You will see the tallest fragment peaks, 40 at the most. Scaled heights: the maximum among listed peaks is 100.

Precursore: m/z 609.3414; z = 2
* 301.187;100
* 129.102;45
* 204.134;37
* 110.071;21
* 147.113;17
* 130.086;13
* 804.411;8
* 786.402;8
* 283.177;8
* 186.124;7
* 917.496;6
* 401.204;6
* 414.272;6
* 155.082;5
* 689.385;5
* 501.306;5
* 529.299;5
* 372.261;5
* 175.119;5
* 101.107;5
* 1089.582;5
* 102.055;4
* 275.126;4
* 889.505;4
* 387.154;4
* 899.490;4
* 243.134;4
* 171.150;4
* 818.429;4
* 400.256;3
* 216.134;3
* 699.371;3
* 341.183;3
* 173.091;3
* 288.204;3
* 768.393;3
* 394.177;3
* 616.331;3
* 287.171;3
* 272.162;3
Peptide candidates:
* KSALESTSLPGK (99%)
Mods: none | Chemical formula: C52H92N14O19 | Intensity explained: 86% | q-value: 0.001 | Protein match: DNA gyrase subunit B (gyrB, D4GZ01) | Precursor neutral mass: 1216.668 Da | Order not fixed by the main ion series: none
Explained peaks: a1 = 101.107 | immonium E = 102.055 | y1-18 = 129.102 | y1-17 = 130.086 | y1 = 147.113 | PG internal = 155.082 | y2-18 = 186.124 | y2 = 204.134 | b2 = 216.134 | LE internal = 243.134 | SAL internal = 272.162 | y3-18 = 283.177 | b3 = 287.171 | y3 = 301.187 | a4 = 372.261 | b4 = 400.256 | y8-17^2 = 401.204 | y4 = 414.272 | y5 = 501.306 | b5 = 529.299 | b6 = 616.331 | y7 = 689.385 | b7-18 = 699.371 | b8-18 = 786.402 | b8 = 804.411 | y8 = 818.429 | a9 = 889.505 | b9-18 = 899.490 | b9 = 917.496 | y11 = 1089.582

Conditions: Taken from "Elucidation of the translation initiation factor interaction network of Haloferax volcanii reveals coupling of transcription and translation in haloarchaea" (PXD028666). Source species: Haloferax volcanii. Conditions of this sample: material: cytoplasmic extract, nickel affinity eluate; extract: His6-tag co-affinity isolation, tryptic digest. The protein sample was treated with trypsin for digestion. The mass spectrometer used was LTQ Orbitrap Velos, with HCD as the fragmentation method.